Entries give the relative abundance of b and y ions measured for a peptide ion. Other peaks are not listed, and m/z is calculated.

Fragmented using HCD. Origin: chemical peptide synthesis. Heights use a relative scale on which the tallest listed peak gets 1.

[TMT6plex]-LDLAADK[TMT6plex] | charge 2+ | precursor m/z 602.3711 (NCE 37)
343.254	0.310 b1
376.276	0.870 y1
458.281	1.000 b2
491.303	0.180 y2
562.340	0.290 y3
571.365	0.330 b3
633.377	0.290 y4
642.402	0.330 b4
713.440	0.180 b5
746.461	0.450 y5
828.466	0.480 b6
861.488	0.280 y6

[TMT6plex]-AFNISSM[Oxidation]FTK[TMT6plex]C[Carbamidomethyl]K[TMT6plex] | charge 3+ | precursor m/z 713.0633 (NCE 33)
301.207	1.000 b1
376.276	0.800 y1
447.286	0.800 y3^2+
448.276	0.467 b2
497.810	0.467 y4^2+
536.306	0.600 y2
562.319	0.600 b3
571.344	0.467 y5^2+
644.862	0.133 y6^2+
675.403	0.533 b4
688.378	0.133 y7^2+
731.894	0.333 y8^2+
762.435	0.267 b5
788.436	0.200 y9^2+
801.442	0.200 b10^2+
845.457	0.200 y10^2+
849.467	0.267 b6
881.457	0.133 b11^2+
893.564	0.133 y3
918.991	0.200 y11^2+
994.612	0.133 y4

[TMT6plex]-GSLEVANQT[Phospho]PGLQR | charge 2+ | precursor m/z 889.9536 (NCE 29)
175.119	0.070 y1
287.192	0.020 b1
303.178	0.050 y2
374.224	0.040 b2
416.262	0.040 y3
487.308	0.040 b3
570.336	1.000 y5
616.350	0.140 b4
715.419	0.090 b5
786.456	0.080 b6
900.499	0.060 b7
1028.557	0.070 b8
1604.788	0.020 b13

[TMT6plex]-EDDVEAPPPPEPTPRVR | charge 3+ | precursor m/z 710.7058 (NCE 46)
175.119	0.070 y1
264.174	0.020 y4^2+
274.187	0.020 y2
359.213	0.070 b1
363.224	0.060 y6^2+
474.240	0.140 b2
476.272	0.080 y8^2+
524.799	0.100 y9^2+
527.341	0.040 y4
573.325	0.020 y10^2+
589.267	1.000 b3
688.335	0.440 b4
725.442	0.110 y6
817.378	0.650 b5
888.415	0.270 b6
951.537	0.050 y8
1048.590	0.040 y9
1145.643	0.020 y10

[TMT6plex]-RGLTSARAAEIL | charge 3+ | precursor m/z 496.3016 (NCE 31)
132.102	0.456 y1
193.639	0.053 b1^2+
222.150	0.018 b2^2+
245.186	0.105 y2
278.692	0.018 b3^2+
329.216	0.035 b4^2+
372.224	0.018 y7^2+
372.732	0.018 b5^2+
486.301	0.070 b7^2+
557.338	0.053 b9^2+
621.859	1.000 b10^2+
678.401	0.403 b11^2+
830.473	0.035 y8

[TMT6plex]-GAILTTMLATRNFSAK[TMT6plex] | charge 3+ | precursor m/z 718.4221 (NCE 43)
120.081	0.430 immonium F
287.192	0.460 b1
358.229	1.000 b2
376.276	0.790 y1
447.313	0.420 y2
471.313	0.990 b3
476.282	0.040 y6^2+
526.806	0.030 y7^2+
534.345	0.510 y3
562.325	0.050 y8^2+
584.397	0.490 b4
618.867	0.040 y9^2+
679.905	0.070 b11^2+
681.413	0.310 y4
685.445	0.310 b5
734.911	0.050 y11^2+
786.492	0.490 b6
795.456	0.300 y5
841.977	0.110 y13^2+
853.977	0.050 b14^2+
898.519	0.190 y14^2+
917.533	0.290 b7
1030.617	0.110 b8
1123.642	0.050 y8
1202.702	0.050 b10

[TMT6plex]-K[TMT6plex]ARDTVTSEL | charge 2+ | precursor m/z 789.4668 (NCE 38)
261.145	0.040 y2
515.824	0.200 b5^2+
565.358	0.190 b6^2+
587.428	0.110 b1
615.882	0.260 b7^2+
659.398	0.250 b8^2+
723.919	1.000 b9^2+
920.468	0.040 y8
991.505	0.130 y9
1129.709	0.060 b6